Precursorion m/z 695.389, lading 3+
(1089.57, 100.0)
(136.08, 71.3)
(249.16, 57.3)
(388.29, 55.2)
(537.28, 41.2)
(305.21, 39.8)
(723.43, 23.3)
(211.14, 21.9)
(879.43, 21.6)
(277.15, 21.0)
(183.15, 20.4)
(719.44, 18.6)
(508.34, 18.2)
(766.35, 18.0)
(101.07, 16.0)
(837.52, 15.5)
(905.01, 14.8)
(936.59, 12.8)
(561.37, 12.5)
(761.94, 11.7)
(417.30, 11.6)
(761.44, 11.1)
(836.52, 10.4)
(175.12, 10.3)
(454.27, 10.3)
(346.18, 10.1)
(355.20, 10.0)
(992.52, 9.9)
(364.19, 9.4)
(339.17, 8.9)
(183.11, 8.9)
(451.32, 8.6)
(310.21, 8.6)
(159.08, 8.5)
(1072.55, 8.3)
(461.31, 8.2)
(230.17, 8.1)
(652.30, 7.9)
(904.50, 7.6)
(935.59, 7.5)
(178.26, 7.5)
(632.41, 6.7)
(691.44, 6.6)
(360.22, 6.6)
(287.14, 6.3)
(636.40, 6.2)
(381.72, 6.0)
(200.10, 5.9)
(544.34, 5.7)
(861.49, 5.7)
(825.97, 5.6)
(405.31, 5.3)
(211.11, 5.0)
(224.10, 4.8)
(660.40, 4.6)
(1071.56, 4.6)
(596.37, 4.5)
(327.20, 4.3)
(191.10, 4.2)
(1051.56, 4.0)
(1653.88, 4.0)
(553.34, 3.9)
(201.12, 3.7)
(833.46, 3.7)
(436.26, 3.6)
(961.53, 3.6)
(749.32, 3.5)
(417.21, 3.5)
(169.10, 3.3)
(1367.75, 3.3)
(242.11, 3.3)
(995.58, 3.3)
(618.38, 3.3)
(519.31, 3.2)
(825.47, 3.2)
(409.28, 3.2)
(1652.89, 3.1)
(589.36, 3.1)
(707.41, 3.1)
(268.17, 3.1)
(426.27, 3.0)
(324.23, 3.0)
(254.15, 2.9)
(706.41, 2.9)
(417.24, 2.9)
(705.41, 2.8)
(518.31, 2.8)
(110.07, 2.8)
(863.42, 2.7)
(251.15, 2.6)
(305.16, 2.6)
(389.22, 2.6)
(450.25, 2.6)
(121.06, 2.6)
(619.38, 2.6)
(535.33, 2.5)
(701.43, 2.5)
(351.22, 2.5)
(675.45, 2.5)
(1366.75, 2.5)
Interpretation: YLSAQK[+304.2071]PLLNDSQFR, confident
Mods: a TMTpro tag on K6
Elemental formula: C88[13C]7H151N23[15N]2O27
Bonds covered: 12 of 14
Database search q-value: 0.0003
Protein's organism: Mus musculus
Peak assignments:
101.07: Imm-Q
136.08: Imm-Y
159.08: internal-SA
175.12: y1
183.11: internal-LS-H2O
183.15: internal-PL-CO
200.10: internal-AQ
201.12: internal-LS
211.14: internal-PL
249.16: a2
277.15: b2
287.14: internal-SAQ
305.16: y2-NH3
305.21: whole tag
324.23: internal-PLL
346.18: b3-H2O
364.19: b3
417.21: b4-H2O
450.25: y3
537.28: y4
561.37: internal-QK[+304.2071]
632.41: internal-AQK[+304.2071]
652.30: y5
719.44: internal-SAQK[+304.2071]
749.32: y6-NH3
761.44: y10++
761.94: y10++ isotope
766.35: y6
825.47: y11++
825.97: y11++ isotope
879.43: y7
904.50: y13++
905.01: y13++ isotope
992.52: y8
995.58: b6
1071.56: y9-H2O
1072.55: y9-NH3
1089.57: y9

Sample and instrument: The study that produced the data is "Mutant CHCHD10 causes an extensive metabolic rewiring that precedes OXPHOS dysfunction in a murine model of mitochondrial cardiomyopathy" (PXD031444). Species sampled: Mus musculus. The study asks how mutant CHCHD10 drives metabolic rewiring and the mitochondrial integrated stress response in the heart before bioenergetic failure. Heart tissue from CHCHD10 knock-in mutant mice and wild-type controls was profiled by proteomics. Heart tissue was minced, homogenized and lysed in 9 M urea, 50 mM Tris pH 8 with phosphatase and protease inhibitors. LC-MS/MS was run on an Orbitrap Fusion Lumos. Recorded for this sample: material: heart. Peptides were produced with trypsin as the protease. Instrument = Orbitrap Fusion Lumos; fragmentation = HCD.